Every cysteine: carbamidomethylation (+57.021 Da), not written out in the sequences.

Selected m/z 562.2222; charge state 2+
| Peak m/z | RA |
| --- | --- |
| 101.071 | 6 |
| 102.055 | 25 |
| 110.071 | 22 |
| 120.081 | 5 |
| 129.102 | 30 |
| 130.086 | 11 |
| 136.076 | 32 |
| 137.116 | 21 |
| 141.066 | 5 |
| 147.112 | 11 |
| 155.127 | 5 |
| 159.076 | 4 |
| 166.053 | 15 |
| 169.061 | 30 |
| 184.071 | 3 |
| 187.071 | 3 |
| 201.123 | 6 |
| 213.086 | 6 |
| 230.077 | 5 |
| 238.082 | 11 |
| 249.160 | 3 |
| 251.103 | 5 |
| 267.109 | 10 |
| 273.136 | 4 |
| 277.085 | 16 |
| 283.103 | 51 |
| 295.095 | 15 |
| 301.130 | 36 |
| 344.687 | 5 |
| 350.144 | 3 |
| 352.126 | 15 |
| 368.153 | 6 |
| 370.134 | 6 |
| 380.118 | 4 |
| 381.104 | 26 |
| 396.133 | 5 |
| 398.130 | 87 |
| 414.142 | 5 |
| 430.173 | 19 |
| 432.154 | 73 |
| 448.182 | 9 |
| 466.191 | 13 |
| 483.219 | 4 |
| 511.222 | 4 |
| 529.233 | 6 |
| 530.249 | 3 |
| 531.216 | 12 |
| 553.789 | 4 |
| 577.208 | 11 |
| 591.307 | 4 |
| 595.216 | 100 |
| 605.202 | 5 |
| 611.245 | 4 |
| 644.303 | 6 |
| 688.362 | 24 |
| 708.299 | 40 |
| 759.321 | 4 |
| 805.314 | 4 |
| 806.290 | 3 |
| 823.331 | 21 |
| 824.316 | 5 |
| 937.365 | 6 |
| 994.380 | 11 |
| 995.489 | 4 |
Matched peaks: 166.053 [y1 +M[Oxidation]] | 295.095 [y2 +E] | 432.154 [y3 +H] | 595.216 [y4 +Y] | 708.299 [y5 +L] | 823.331 [y6 +D] | 937.365 [y7 +N] | 994.380 [y8 +G] | 187.071 [b2 +EG] | 529.233 [b5 +NDL] | 277.085 [y2-H2O] | 368.153 [y3-CH4SO] | 414.142 [y3-H2O] | 531.216 [y4-CH4SO] | 577.208 [y4-H2O] | 644.303 [y5-CH4SO] | 805.314 [y6-H2O] | 169.061 [b2-H2O] | 283.103 [b3-H2O] | 398.130 [b4-H2O] | 511.222 [b5-H2O] | 102.055 [a1] | 159.076 [a2] | 230.077 [ND internal] | 267.109 [HE internal] | 273.136 [YH-CO internal] | 301.130 [YH internal] | 430.173 [YHE internal] | 110.071 [immonium H] | 136.076 [immonium Y]
Best match: EGNDLYHEM[Oxidation]
Estimated probability: 0.99
PTMs: oxidation on M9; Chemical formula: C46H66N12O19S; Monoisotopic mass: 1122.4288 Da; Precursor mass error: +0.9 ppm; Bonds covered: 8 of 8; Observed mass: 1122.430 Da

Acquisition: The specimen is from Homo sapiens. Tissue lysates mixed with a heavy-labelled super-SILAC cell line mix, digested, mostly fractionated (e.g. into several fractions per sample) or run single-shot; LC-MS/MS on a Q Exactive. Note that fragmentation was by HCD.